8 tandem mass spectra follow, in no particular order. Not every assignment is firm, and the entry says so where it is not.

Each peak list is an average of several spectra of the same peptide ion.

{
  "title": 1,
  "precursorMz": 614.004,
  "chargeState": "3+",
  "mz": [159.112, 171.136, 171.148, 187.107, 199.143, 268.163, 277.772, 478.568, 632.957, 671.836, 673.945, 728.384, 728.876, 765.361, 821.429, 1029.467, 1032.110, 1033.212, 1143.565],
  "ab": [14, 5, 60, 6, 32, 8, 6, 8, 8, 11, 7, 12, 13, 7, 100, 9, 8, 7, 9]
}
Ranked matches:
1. VVSVLTVLHQDW(ox)LNGK(ox), 55%
2. VVSVLTVLH(ox)QDWLNGK(ox), 35%
Matched peaks (best match):
* 159.112 = int VS-CO
* 171.148 = a2
* 187.107 = int VS
* 199.143 = b2
* 268.163 = b3-H2O
* 671.836 = y11++
* 728.384 = y12++
* 728.876 = y12++ isotope
* 821.429 = y14++
* 1029.467 = y8

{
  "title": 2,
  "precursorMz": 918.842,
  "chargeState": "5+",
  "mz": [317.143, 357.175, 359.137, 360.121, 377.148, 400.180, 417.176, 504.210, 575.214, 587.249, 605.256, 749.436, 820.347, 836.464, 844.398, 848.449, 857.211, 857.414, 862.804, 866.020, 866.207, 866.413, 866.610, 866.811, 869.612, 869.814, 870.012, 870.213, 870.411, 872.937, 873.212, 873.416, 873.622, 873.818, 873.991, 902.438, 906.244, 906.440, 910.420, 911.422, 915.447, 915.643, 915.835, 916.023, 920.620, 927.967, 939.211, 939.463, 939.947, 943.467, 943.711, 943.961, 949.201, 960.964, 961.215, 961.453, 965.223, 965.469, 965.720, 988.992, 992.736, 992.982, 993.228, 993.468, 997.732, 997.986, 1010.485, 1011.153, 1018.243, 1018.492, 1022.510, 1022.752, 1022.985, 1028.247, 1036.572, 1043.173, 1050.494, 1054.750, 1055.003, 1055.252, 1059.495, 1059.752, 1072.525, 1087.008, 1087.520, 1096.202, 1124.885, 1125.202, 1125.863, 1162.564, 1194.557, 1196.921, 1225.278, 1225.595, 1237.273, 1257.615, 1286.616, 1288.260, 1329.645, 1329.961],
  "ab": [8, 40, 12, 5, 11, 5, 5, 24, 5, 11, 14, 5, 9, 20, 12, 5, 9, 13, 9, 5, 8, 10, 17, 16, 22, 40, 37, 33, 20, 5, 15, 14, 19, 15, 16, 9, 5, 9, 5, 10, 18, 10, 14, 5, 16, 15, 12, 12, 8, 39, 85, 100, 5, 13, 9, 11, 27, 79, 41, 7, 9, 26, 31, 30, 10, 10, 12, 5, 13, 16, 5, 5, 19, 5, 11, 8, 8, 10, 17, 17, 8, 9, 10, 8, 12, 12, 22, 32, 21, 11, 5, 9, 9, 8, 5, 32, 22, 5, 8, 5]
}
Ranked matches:
1. DIQM(ox)TQSPSTLSASVGDRVTITC(cam)SASSRVGYM(ox)HWYQQKPGK, 55%
2. DIQM(ox)TQSPSTLSASVGDRVTITC(cam)SASSRVGYMHW(ox)YQQKPGK, 25%
3. DIQM(ox)TQSPSTLSASVGDRVTITC(cam)SASSRVGYMH(ox)WYQQKPGK, 5%
Matched peaks (best match):
* 357.175 = b3
* 504.210 = b4
* 587.249 = b5-H2O
* 605.256 = b5
* 820.347 = b7
* 848.449 = y7
* 873.212 = y39^5
* 873.416 = y39^5 isotope
* 873.622 = y39^5 2nd isotope
* 873.818 = y39^5 3rd isotope
* 915.447 = precursor-NH3^5
* 915.643 = precursor-NH3^5 isotope
* 915.835 = precursor-NH3^5 2nd isotope
* 916.023 = precursor-NH3^5 3rd isotope
* 1043.173 = y27+++
* 1055.003 = y18-NH3++
* 1124.885 = y30+++
* 1125.202 = y30+++ isotope
* 1162.564 = y31+++
* 1225.278 = y33+++
* 1225.595 = y33+++ isotope
* 1257.615 = y34+++
* 1286.616 = y35+++

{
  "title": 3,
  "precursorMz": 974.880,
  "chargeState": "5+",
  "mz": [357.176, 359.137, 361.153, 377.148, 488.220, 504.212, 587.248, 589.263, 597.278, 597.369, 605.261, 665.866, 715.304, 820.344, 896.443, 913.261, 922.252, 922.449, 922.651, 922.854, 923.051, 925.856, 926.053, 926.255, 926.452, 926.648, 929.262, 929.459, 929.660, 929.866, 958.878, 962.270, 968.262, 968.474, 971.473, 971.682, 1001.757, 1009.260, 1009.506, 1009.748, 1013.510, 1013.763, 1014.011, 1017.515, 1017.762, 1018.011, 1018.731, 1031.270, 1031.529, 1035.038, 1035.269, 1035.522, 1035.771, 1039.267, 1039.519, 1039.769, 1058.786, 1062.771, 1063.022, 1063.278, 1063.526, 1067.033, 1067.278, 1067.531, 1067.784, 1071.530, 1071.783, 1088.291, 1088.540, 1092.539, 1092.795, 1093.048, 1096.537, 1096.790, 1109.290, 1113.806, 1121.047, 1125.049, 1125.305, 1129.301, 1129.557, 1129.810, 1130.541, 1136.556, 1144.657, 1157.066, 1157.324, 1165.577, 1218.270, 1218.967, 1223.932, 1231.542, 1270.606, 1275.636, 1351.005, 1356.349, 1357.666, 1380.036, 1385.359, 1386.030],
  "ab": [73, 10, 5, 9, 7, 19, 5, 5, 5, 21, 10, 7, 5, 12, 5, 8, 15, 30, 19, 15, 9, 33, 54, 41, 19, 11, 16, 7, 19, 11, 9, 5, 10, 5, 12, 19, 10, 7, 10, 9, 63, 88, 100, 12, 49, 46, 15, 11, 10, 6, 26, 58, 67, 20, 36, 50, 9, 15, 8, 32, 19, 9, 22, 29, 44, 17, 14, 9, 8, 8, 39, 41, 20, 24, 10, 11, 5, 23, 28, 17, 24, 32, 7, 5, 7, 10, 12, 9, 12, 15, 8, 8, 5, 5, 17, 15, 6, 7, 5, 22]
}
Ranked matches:
1. DIQM(ox)TQSPSTLSASVGDRVTITC(cam)SASSRVGYMHWYQQKPGKAPK, 90%
Molecular formula: C208H333N61O68S3 | Calculated monoisotopic mass: 4869.3637 Da | Bond coverage: 12 of 43
Matched peaks:
* 357.176 = b3
* 504.212 = b4
* 587.248 = b5-H2O
* 597.369 = y6
* 605.261 = b5
* 665.866 = y11++
* 715.304 = b6-H2O
* 820.344 = b7
* 929.262 = y42^5
* 929.459 = y42^5 isotope
* 929.660 = y42^5 2nd isotope
* 929.866 = y42^5 3rd isotope
* 971.473 = precursor-NH3^5
* 971.682 = precursor-NH3^5 isotope
* 1136.556 = y30+++
* 1144.657 = y10
* 1165.577 = y31+++
* 1218.270 = y33+++
* 1351.005 = y37+++
* 1380.036 = y38+++

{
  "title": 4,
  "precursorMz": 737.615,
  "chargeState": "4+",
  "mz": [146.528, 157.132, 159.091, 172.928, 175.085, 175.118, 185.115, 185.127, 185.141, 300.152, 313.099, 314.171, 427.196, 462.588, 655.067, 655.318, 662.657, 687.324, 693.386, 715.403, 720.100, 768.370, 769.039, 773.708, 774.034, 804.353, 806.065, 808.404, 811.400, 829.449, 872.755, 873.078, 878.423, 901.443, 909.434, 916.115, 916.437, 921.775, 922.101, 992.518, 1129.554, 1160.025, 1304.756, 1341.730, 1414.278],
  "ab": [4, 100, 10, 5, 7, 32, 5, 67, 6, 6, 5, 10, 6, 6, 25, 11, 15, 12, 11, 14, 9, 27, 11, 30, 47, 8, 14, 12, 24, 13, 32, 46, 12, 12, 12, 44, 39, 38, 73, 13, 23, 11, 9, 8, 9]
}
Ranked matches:
1. ALEW(ox)LADIWWDDK(ox)K(ox)HYNPSLKDR, 35%
2. ALEWLADIW(ox)WDDK(ox)K(ox)HYNPSLKDR, 25%
3. ALEWLADIWW(ox)DDK(ox)K(ox)HYNPSLKDR, 25%
Matched peaks (best match):
* 157.132 = a2
* 159.091 = immonium W
* 175.118 = y1
* 185.127 = b2
* 300.152 = int LAD
* 314.171 = b3
* 715.403 = y6
* 773.708 = y18+++
* 774.034 = y18+++ isotope
* 811.400 = y19+++
* 829.449 = y7
* 921.775 = y21+++
* 922.101 = y21+++ isotope
* 992.518 = y8
* 1129.554 = y9

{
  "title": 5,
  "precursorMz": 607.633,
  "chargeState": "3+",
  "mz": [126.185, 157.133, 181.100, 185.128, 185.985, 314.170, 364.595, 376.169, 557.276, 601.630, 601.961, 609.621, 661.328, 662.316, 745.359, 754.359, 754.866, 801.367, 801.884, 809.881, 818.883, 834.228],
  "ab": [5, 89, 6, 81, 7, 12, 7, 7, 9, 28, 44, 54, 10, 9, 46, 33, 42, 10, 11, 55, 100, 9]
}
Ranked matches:
1. ALEWLADIW(ox)WDDKK(ox), 20%
2. ALEWLADIWW(ox)DDKK(ox), 20%
3. ALEW(ox)LADIWWDDKK(ox), 20%
Matched peaks (best match):
* 157.133 = a2
* 185.128 = b2
* 314.170 = b3
* 601.630 = precursor-H2O+++
* 601.961 = precursor-NH3+++
* 661.328 = y10++
* 745.359 = y11-H2O++
* 754.359 = y11++
* 754.866 = y11++ isotope
* 809.881 = y12-H2O++
* 818.883 = y12++

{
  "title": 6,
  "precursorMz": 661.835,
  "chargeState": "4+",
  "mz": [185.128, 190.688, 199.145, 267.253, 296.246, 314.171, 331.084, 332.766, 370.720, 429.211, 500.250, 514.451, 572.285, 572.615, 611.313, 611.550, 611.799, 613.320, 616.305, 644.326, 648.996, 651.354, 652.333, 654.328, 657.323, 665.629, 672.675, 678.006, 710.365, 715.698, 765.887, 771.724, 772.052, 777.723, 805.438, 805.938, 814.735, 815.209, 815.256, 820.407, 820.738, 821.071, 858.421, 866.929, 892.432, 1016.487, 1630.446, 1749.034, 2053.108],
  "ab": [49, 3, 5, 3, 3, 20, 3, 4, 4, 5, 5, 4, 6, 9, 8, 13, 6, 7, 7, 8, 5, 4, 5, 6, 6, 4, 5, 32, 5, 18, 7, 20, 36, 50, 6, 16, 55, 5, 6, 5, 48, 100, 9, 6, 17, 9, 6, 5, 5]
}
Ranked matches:
1. ALEWLADIWWDDK(ox)KHYNPSLK, 90%
Molecular formula: C125H178N30O34 | Calculated monoisotopic mass: 2643.3122 Da | Bond coverage: 6 of 20
Matched peaks:
* 185.128 = b2
* 314.171 = b3
* 429.211 = int LEW
* 500.250 = b4
* 654.328 = y15+++
* 657.323 = precursor-H2O++++
* 678.006 = y16+++
* 715.698 = y17+++
* 777.723 = y18+++
* 820.738 = y19+++
* 821.071 = y19+++ isotope
* 866.929 = y13++
* 1016.487 = y16++

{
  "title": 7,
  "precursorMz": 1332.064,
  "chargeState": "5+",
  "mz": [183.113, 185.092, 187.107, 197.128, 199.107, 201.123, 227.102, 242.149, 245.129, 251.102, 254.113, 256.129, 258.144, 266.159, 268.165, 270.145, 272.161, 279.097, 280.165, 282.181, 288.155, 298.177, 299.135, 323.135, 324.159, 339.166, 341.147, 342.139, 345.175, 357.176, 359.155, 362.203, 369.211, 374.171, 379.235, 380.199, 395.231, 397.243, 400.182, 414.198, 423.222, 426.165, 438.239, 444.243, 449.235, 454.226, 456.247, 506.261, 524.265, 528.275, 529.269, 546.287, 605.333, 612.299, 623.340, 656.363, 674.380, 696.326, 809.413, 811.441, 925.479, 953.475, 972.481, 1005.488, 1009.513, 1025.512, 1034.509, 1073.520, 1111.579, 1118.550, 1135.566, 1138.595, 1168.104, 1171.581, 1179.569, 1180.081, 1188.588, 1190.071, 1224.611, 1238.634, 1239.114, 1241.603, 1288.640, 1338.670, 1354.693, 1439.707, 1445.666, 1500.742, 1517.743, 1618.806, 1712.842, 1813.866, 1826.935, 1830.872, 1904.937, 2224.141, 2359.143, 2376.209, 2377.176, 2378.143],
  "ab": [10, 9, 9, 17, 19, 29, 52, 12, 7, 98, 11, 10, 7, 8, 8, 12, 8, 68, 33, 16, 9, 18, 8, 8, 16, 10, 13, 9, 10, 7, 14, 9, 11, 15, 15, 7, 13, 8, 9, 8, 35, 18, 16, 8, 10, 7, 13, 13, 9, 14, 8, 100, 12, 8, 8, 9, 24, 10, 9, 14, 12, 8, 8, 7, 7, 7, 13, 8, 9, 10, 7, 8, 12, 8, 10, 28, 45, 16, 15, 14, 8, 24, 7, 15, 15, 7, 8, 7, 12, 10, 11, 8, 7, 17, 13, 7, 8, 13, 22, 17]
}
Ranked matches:
1. DYFPEPVTVSWNSGALTSGVHTFPAVLQSSGLYSLSSVVTVPSSSLGTQTYICNVNHKPSNTK, 90%
Molecular formula: C297H456N76O96S | Calculated monoisotopic mass: 6655.2857 Da | Bond coverage: 18 of 62
Matched peaks:
* 183.113 = int VT-H2O
* 185.092 = int PS
* 187.107 = int VS
* 197.128 = int PV
* 199.107 = int PE-CO
* 201.123 = int VT
* 227.102 = int PE
* 242.149 = int LQ
* 245.129 = int FP
* 251.102 = a2
* 258.144 = int SGL
* 266.159 = int HK
* 268.165 = int PAV
* 270.145 = int TVS-H2O
* 272.161 = int LGT
* 279.097 = b2
* 280.165 = int PVT-H2O
* 288.155 = int TVS
* 298.177 = int PVT
* 299.135 = int PSN
* 324.159 = int PEP
* 345.175 = y3-NH3
* 359.155 = int PSSS
* 362.203 = y3
* 374.171 = int FPE
* 380.199 = y10+++
* 397.243 = int PVTV
* 400.182 = int PSNT
* 423.222 = int PEPV
* 426.165 = b3
* 449.235 = y4
* 506.261 = int QTYI
* 524.265 = int PEPVT
* 528.275 = y5-H2O
* 529.269 = y5-NH3
* 546.287 = y5
* 612.299 = y11-H2O++
* 623.340 = int PEPVTV
* 656.363 = y6-H2O
* 674.380 = y6
* 811.441 = y7
* 925.479 = y8
* 1009.513 = y18++
* 1138.595 = y10
* 1179.569 = y22-H2O++
* 1180.081 = y22-NH3++
* 1188.588 = y22++
* 1241.603 = y11
* 1288.640 = y24++
* 1354.693 = y12
* 1500.742 = y13-NH3
* 1517.743 = y13
* 1618.806 = y14
* 1712.842 = y32++
* 1830.872 = y16-NH3
* 1904.937 = y17
* 2224.141 = b43-H2O++
* 2359.143 = y22-NH3
* 2376.209 = y22
* 2377.176 = y22 isotope
* 2378.143 = y22 2nd isotope

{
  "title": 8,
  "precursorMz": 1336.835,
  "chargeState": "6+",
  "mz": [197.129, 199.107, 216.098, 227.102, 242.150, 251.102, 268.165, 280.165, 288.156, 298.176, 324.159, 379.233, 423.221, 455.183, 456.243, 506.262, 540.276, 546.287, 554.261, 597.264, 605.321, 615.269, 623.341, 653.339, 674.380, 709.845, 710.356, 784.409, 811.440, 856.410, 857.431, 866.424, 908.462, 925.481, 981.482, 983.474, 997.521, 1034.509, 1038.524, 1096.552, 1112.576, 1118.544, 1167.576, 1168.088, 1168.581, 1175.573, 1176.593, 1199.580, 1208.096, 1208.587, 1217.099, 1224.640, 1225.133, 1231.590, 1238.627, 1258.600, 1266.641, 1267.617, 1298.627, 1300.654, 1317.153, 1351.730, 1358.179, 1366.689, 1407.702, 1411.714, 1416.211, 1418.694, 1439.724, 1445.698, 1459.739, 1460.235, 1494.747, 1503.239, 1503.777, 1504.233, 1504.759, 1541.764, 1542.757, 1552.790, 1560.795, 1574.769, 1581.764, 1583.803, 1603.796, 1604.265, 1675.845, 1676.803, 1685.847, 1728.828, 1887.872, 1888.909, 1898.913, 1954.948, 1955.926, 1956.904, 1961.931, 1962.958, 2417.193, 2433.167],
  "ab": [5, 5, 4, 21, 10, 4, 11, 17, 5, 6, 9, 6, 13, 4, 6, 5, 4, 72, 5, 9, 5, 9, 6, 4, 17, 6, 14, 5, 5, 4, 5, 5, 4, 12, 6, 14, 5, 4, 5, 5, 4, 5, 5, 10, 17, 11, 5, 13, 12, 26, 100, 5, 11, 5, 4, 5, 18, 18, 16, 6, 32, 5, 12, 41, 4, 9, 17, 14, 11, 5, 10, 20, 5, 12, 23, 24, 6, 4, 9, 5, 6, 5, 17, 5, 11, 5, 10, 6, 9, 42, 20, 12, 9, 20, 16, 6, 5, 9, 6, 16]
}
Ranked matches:
1. STSGGTAALGC(cam)LVKDYFPEPVTVSWNSGALTSGVHTFPAVLQSSGLYSLSSVVTVPSSSLGTQTYIC(cam)NVNHKPSNTK, 90%
Molecular formula: C353H553N93O116S2 | Calculated monoisotopic mass: 8014.9674 Da | Bond coverage: 23 of 76
Matched peaks:
* 197.129 = int PV
* 199.107 = int PE-CO
* 216.098 = int QS
* 227.102 = int PE
* 242.150 = int LQ
* 251.102 = int YS
* 268.165 = int PAV
* 280.165 = int PVT-H2O
* 288.156 = int TVS
* 298.176 = int PVT
* 324.159 = int PEP
* 423.221 = int PEPV
* 506.262 = int VKDY
* 546.287 = y5
* 554.261 = int KDYF
* 615.269 = b8-H2O
* 623.341 = int PEPVTV
* 674.380 = y6
* 709.845 = b15++
* 811.440 = y7
* 856.410 = b17-NH3++
* 908.462 = y8-NH3
* 925.481 = y8
* 981.482 = y17++
* 1167.576 = b23-NH3++
* 1168.088 = b23-NH3++ isotope
* 1168.581 = y21++
* 1175.573 = b13
* 1176.593 = b13 isotope
* 1208.096 = y22-H2O++
* 1208.587 = y22-NH3++
* 1217.099 = y22++
* 1266.641 = y23++
* 1298.627 = y11
* 1317.153 = y24++
* 1358.179 = y25-NH3++
* 1366.689 = y25++
* 1407.702 = y40+++
* 1411.714 = y12
* 1416.211 = y26++
* 1418.694 = b15
* 1459.739 = y27++
* 1460.235 = y27++ isotope
* 1494.747 = y28-NH3++
* 1503.239 = y28++
* 1574.769 = y13
* 1581.764 = b16
* 1675.845 = y14
* 1728.828 = b17
* 1887.872 = y16-NH3
* 1954.948 = b19
* 1955.926 = b19 isotope
* 1956.904 = b19 2nd isotope
* 1961.931 = y17
* 1962.958 = y17 isotope
* 2433.167 = y22

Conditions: Method used for fragmentation: HCD.